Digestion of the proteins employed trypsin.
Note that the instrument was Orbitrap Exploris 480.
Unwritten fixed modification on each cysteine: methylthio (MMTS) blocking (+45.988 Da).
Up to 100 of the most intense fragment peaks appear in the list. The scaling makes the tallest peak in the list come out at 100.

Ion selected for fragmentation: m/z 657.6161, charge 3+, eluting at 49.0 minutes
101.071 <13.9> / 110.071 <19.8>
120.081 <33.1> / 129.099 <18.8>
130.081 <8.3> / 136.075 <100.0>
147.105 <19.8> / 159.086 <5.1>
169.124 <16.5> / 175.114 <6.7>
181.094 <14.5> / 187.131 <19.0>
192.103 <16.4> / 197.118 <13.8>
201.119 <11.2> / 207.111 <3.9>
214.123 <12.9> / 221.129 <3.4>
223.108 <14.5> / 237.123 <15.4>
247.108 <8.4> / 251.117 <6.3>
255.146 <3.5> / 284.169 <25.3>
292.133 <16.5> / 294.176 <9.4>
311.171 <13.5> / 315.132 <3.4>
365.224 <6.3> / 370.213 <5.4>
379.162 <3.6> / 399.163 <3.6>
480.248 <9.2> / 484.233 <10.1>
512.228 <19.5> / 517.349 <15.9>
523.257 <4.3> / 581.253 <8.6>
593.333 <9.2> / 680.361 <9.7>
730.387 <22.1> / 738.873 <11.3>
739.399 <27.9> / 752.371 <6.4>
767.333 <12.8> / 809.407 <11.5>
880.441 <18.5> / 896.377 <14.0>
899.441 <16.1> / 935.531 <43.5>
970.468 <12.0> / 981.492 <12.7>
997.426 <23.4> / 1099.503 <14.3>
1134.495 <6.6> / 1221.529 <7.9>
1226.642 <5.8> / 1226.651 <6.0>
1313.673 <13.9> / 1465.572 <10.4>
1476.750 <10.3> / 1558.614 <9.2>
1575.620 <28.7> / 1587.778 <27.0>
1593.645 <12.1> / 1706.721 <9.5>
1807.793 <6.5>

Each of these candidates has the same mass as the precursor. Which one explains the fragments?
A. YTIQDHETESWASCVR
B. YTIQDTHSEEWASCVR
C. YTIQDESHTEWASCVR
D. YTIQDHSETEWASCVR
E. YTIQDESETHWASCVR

C
Matched b and y ions by option: 6 for A, 7 for B, 10 for C, 8 for D and 8 for E.

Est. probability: 0.99
Peak identities: Q immonium at 101.07; H immonium at 110.07; Y immonium at 136.08; a2 at 237.12; b2-H2O at 247.11; y5 at 581.25; y6 at 767.33; y7 at 896.38; y8 at 997.43; y9 at 1134.50; y10 at 1221.53; y12 at 1465.57; y13-H2O at 1575.62; y13 at 1593.65; y14 at 1706.72; y15 at 1807.79